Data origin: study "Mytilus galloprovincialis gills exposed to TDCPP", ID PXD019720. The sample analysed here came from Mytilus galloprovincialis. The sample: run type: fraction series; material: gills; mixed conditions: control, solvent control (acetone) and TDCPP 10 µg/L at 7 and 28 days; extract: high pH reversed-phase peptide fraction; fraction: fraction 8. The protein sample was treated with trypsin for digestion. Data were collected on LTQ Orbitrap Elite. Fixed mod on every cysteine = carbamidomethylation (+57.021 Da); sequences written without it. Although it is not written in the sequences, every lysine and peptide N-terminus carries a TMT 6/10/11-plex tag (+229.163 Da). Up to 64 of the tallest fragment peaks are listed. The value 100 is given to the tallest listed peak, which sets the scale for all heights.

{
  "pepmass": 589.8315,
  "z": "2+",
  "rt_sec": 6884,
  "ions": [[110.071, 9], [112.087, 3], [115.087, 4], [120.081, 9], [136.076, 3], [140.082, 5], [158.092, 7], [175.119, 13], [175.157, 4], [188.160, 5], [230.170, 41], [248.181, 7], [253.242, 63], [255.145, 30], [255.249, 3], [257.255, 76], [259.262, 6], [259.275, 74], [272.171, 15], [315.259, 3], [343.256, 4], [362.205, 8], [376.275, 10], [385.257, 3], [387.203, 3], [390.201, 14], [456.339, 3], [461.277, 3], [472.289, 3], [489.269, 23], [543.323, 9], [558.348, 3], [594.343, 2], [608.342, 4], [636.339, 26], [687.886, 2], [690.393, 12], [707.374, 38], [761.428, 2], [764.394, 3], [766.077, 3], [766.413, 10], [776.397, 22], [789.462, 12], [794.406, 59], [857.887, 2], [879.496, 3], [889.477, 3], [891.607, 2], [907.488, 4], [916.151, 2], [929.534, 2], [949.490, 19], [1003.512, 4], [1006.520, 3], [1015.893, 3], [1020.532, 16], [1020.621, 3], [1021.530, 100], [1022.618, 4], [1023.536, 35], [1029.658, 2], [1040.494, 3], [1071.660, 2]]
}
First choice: CVFASLPR
Certainty: confident, 99%
Close rivals: n/a
PTMs: only the fixed ones; Chemical formula: C50[13C]4H88N13[15N]O13S; Theoretical neutral mass: 1177.6481 Da; Precursor error: +0.3 ppm; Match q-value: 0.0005; Protein match: Actin-interacting protein 1 (MGAL_10B076930, A0A8B6HDB4); Protein positions: 8-15; Neutral mass: 1177.648 Da
Peak assignments: b5 794.406 | intact tag 230.170 | b4 707.374 | y2-NH3 255.145 | b3 636.339 | b2 489.269 | b5-H2O 776.397 | y2 272.171 | b1 390.201 | y1 175.119 | y6 690.393 | y7 789.462 | a5 766.413 | imm. F 120.081 | y5 543.323 | a1 362.205 | y1-NH3 158.092 | a3 608.342 | b6 907.488 | y4 472.289 | a2 461.277 | imm. R-NH3 112.087 | b6-H2O 889.477 | a6 879.496 | y3 385.257